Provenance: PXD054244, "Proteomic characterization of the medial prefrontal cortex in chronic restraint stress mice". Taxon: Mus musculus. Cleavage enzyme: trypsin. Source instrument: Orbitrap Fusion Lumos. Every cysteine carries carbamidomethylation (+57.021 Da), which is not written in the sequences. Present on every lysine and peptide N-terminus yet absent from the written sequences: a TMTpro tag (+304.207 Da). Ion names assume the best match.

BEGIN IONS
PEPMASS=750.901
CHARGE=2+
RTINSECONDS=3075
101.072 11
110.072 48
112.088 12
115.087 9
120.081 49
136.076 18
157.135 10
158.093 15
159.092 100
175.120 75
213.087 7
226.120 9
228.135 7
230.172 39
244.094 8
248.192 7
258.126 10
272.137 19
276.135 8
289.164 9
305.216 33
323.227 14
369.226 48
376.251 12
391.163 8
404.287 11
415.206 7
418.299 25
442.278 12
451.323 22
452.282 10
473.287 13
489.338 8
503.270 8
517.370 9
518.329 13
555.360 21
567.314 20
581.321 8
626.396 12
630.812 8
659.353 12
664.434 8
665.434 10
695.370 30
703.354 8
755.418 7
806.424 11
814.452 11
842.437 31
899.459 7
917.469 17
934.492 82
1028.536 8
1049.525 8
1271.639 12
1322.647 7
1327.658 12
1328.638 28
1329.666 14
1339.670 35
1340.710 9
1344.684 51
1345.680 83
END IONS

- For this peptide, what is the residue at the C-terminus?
  R (arginine).

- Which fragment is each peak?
  y1 175.120 | y2 289.164 | y4 473.287 | y5 659.353 | y6 806.424 | y7 934.492 | y8 1049.525 | b1 452.282 | b2 567.314 | b3 695.370 | b4 842.437 | b5 1028.536 | y1-17 158.093 | y2-17 272.137 | y7-17 917.469 | int DQF 391.163 | imm Q 101.072 | imm R-17 112.088 | imm F 120.081 | imm W 159.092 | cleaved tag 305.216

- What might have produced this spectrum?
  FDQFWAINR - 0.99

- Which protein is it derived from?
  Autophagy protein 5 (Atg5, Q99J83), residues 162 to 170.